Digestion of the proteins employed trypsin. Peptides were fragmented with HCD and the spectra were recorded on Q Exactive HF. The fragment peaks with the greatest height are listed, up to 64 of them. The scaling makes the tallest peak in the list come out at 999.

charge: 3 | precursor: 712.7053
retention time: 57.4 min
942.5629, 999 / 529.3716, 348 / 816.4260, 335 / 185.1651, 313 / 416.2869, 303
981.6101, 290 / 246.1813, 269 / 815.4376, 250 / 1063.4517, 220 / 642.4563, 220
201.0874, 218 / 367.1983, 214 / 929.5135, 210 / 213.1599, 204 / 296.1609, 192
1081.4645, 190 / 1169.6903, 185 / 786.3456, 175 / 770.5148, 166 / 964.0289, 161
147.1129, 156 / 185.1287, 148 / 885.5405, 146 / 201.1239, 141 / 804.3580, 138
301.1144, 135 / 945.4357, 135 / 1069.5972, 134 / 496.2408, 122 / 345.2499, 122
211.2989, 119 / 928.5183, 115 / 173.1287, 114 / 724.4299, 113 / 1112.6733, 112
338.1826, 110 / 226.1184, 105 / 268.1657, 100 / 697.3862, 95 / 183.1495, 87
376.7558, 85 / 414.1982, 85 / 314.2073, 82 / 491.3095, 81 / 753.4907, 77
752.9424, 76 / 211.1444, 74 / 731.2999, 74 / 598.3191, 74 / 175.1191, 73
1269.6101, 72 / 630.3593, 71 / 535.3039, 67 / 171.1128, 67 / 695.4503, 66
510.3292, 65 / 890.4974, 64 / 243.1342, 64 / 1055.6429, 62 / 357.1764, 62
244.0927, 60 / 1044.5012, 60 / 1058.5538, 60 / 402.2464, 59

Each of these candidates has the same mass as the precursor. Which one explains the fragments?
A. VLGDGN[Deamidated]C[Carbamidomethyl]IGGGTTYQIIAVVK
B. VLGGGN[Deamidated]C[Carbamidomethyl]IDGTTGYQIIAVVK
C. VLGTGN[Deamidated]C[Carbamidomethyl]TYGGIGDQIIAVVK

C
For the b and y ions, the match counts are 9 for A, 9 for B and 16 for C.

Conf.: fairly high, 90%
Matched peaks: [(147.11, "y1"), (246.18, "y2"), (345.25, "y3"), (173.13, "y3^2"), (416.29, "y4"), (529.37, "y5"), (642.46, "y6"), (770.51, "y7"), (885.54, "y8"), (942.56, "y9"), (1055.64, "y10"), (1112.67, "y11"), (1169.69, "y12"), (213.16, "b2"), (804.36, "b8"), (1081.46, "b11"), (753.49, "y7-NH3"), (786.35, "b8-H2O"), (1063.45, "b11-H2O"), (185.17, "a2"), (171.11, "internal LG"), (185.13, "internal IA"), (244.09, "internal DQ"), (301.11, "internal GDQ"), (357.18, "internal DQI"), (414.20, "internal IGDQ")]